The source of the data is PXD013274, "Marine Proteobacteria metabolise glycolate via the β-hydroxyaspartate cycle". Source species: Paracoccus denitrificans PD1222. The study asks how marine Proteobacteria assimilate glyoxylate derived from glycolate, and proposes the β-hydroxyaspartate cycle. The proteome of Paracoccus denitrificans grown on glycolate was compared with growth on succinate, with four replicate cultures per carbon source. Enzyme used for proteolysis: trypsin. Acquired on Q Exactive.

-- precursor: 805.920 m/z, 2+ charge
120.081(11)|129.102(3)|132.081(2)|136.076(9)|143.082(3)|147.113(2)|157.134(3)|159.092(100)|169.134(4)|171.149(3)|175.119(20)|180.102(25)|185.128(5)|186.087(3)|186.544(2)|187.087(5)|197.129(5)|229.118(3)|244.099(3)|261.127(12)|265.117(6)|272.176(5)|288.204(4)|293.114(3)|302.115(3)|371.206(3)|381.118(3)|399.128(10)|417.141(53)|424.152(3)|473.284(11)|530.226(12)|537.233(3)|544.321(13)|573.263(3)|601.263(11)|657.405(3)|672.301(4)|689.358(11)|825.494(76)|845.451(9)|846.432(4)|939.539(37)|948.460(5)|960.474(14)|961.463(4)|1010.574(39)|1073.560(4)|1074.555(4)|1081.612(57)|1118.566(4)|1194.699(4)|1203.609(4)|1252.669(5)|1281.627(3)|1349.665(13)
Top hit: DDWIAANPALAGGLAR (99%)
Modified residues: none | Formula: C71H111N21O22 | Theoretical neutral mass: 1609.8213 Da | Bond coverage: 9 of 15 | Source protein: Putative ABC transporter periplasmic solute-binding protein (Pden_2355, A1B4K1) | Position in protein: 230-245 | Organism: Paracoccus denitrificans | Measured neutral mass: 1609.825 Da
Interpreted peaks:
120.081(11) "unassigned"|129.102(3) "unassigned"|132.081(2) "unassigned"|136.076(9) "unassigned"|143.082(3) "internal AA"|147.113(2) "unassigned"|157.134(3) "internal IA-CO"|159.092(100) "immonium W"|169.134(4) "unassigned"|171.149(3) "unassigned"|175.119(20) "y1"|180.102(25) "unassigned"|185.128(5) "internal IA"|186.087(3) "internal AN"|186.544(2) "unassigned"|187.087(5) "unassigned"|197.129(5) "unassigned"|229.118(3) "unassigned"|244.099(3) "unassigned"|261.127(12) "unassigned"|265.117(6) "unassigned"|272.176(5) "unassigned"|288.204(4) "unassigned"|293.114(3) "unassigned"|302.115(3) "internal DW"|371.206(3) "internal WIA"|381.118(3) "unassigned"|399.128(10) "b3-H2O"|417.141(53) "b3"|424.152(3) "unassigned"|473.284(11) "y5"|530.226(12) "b4"|537.233(3) "unassigned"|544.321(13) "y6"|573.263(3) "unassigned"|601.263(11) "b5"|657.405(3) "y7"|672.301(4) "b6"|689.358(11) "unassigned"|825.494(76) "y9"|845.451(9) "unassigned"|846.432(4) "unassigned"|939.539(37) "y10"|948.460(5) "unassigned"|960.474(14) "unassigned"|961.463(4) "unassigned"|1010.574(39) "y11"|1073.560(4) "unassigned"|1074.555(4) "unassigned"|1081.612(57) "y12"|1118.566(4) "unassigned"|1194.699(4) "y13"|1203.609(4) "unassigned"|1252.669(5) "unassigned"|1281.627(3) "unassigned"|1349.665(13) "unassigned"
Probable co-eluting peptide: AFIYGLGAMGEAGVTR, 2+, precursor 806.91. Ions: 689.358 (y7); 948.460 (y10); 1118.566 (y12); 1281.627 (y13)